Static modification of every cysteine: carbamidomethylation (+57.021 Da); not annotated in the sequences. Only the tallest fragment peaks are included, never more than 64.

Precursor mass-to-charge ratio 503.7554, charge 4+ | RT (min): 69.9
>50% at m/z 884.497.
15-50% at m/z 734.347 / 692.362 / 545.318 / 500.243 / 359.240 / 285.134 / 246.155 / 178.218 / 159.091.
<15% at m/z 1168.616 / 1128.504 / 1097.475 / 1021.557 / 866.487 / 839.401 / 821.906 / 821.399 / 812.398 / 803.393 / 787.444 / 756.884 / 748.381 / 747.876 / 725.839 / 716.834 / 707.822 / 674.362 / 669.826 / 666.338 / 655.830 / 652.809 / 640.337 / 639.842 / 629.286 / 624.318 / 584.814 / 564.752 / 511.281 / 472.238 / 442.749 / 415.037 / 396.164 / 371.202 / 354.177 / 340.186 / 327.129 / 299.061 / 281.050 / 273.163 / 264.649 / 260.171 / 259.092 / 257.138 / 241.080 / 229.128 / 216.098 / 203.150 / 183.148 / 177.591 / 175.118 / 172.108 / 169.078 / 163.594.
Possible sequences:
- K[GG]QEESQFHPLEWLAR | high, 99%
Modified residues: a diglycine remnant of ubiquitin on K1
Molecular formula: C90H134N26O27
Calculated monoisotopic mass: 2010.9912 Da
Error: +0.7 ppm
Intensity explained: 82%
Assigned peaks:
159.091: W immonium
175.118: y1
177.591: b2-17^2
216.098: int. SQ
229.128: y2-17
241.080: int. EE-18
246.155: y2
257.138: int. FH-28
259.092: int. EE
264.649: y4-17^2
273.163: y4^2
285.134: int. FH
340.186: int. PLE
354.177: b2-17
359.240: y3
371.202: b2
442.749: y7^2
500.243: b3
511.281: y8^2
545.318: y4
564.752: b8^2
584.814: y9^2
629.286: b4
639.842: y10-18^2
640.337: y10-17^2
669.826: b10^2
674.362: y5
692.362: y11^2
725.839: b11-17^2
734.347: b11^2
747.876: y12-18^2
748.381: y12-18^2 isotope
756.884: y12^2
787.444: y6
812.398: y13-18^2
821.399: y13^2
821.906: y13^2 isotope
866.487: y7-18
884.497: y7
1021.557: y8
1128.504: b8
1168.616: y9

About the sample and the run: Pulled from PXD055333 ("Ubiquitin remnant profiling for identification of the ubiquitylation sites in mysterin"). Sample species: Homo sapiens. Experimental condition: strain: HEK293T; material: cells; genotype: mysterin RING finger mutant (H4014N) overexpression; extract: K-ε-GG ubiquitin remnant peptide enrichment. Protease used: trypsin. Instrument: Orbitrap Fusion Lumos; fragmentation: HCD.